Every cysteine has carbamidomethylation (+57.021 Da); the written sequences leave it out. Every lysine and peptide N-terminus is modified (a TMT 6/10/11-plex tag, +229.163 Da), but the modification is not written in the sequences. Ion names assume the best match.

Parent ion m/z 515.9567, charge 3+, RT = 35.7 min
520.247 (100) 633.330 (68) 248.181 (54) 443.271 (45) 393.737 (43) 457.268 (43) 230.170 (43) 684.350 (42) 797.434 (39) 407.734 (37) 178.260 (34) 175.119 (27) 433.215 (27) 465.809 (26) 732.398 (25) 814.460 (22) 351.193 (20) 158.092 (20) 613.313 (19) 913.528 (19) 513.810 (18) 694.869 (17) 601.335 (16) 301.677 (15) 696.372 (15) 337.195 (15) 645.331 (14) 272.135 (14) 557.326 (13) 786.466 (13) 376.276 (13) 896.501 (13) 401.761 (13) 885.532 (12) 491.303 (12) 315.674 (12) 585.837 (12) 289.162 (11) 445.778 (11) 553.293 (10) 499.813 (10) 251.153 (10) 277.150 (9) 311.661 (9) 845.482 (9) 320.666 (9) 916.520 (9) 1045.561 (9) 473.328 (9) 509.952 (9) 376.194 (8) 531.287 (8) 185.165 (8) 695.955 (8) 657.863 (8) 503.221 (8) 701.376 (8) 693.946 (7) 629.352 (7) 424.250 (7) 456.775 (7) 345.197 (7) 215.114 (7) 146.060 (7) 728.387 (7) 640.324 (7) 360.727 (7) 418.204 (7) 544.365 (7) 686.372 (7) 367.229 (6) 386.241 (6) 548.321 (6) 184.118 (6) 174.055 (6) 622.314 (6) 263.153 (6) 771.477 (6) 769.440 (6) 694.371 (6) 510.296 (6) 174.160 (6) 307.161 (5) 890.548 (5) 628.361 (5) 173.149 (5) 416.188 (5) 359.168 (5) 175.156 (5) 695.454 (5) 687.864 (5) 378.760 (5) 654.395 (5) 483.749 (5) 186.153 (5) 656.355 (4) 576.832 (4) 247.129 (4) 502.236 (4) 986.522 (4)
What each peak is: 175.119 is y1 +R; 289.162 is y3 +GG; 376.194 is y4 +S; 433.215 is y5 +G; 520.247 is y6 +S; 633.330 is y7 +I; 732.398 is y8 +V; 845.482 is y9 +L; 916.520 is y10 +A; 1045.561 is y11 +E; 601.335 is y12++ +R; 345.197 is b1 +D; 251.153 is b2++ +R; 315.674 is b3++ +E; 701.376 is b4 +A; 351.193 is b4++; 814.460 is b5 +L; 407.734 is b5++; 913.528 is b6 +V; 457.268 is b6++; 513.810 is b7++ +I; 557.326 is b8++ +S; 585.837 is b9++ +G; 629.352 is b10++ +S; 657.863 is b11++ +G; 686.372 is b12++ +G; 158.092 is y1-NH3; 215.114 is y2-NH3; 272.135 is y3-NH3; 359.168 is y4-NH3; 416.188 is y5-NH3; 502.236 is y6-H2O; 503.221 is y6-NH3; 613.313 is b3-NH3; 307.161 is b3-NH3++; 684.350 is b4-NH3; 797.434 is b5-NH3; 896.501 is b6-NH3; 548.321 is b8-H2O++; 576.832 is b9-H2O++; 786.466 is a5; 885.532 is a6; 509.952 is precursor-H2O+++; 230.170 is intact tag
ID: DREALVISGSGGR
ID confidence: 0.99
Next best: nothing close
Formula: C61[13C]4H113N20[15N]O22 | Calculated monoisotopic mass: 1544.8474 Da | Intensity explained: 58% | Bond coverage: 12 of 12 | Residues the ladder does not order: none

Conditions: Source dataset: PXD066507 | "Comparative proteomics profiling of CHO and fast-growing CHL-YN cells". The sample under study is from Cricetulus griseus. Sample conditions: tmt channels: CHO-K1-IgG cells, CHL-YN-IgG cells, lung tissue (triplicates); fraction: 23. The protease used was trypsin. Instrument: Orbitrap Fusion Lumos; fragmentation: HCD.